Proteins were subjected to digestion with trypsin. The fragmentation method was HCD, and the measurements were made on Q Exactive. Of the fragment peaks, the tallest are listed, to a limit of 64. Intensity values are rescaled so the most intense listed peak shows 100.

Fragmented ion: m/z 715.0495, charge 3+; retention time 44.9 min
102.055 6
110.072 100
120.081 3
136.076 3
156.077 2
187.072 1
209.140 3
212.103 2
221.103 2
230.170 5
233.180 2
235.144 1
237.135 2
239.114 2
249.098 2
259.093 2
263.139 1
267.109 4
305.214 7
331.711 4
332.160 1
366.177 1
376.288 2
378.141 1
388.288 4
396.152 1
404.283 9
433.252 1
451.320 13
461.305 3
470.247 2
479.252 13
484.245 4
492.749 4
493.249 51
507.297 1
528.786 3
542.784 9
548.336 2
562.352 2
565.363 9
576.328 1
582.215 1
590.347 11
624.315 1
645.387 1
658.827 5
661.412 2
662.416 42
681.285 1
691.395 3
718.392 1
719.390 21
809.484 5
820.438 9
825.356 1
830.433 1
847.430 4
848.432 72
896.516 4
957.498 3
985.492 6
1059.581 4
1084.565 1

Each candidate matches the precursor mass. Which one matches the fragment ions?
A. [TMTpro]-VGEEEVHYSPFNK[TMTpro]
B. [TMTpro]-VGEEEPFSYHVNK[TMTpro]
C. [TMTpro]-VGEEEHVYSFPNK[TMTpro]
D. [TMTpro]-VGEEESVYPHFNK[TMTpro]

(C)
Counting the matched b and y ions gives 13 for A, 7 for B, 17 for C and 7 for D.

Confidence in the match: firm, 99%
Interpreted peaks:
- 110.07: Imm-H
- 848.43: b5
- 493.25: b6++
- 662.42: y3
- 719.39: b4
- 451.32: y1
- 590.35: b3
- 404.28: b1
- 820.44: a5
- 565.36: y2
- 542.78: b7++
- 305.21: intact tag
- 102.06: Imm-E
- 985.49: b6
- 658.83: b9-H2O++
- 809.48: y4
- 1059.58: y6
- 267.11: internal EH
- 896.52: y5
- 484.25: b6-H2O++
- 331.71: y3++
- 209.14: internal HV-CO
- 120.08: Imm-F
- 957.50: a6
- 461.31: b2
- 691.40: a4
- 136.08: Imm-Y
- 376.29: a1
- 249.10: internal EH-H2O
- 237.14: internal HV
- 259.09: internal EE
- 562.35: a3
- 548.34: y2-NH3
- 212.10: internal PN
- 239.11: internal EH-CO
- 624.32: b8++
- 1084.57: b7
- 263.14: internal VY
- 645.39: y3-NH3
- 396.15: internal EEH
- 235.14: internal VY-CO
- 378.14: internal EEH-H2O
- 366.18: internal EHV
- 332.16: internal SFP
- 187.07: internal GE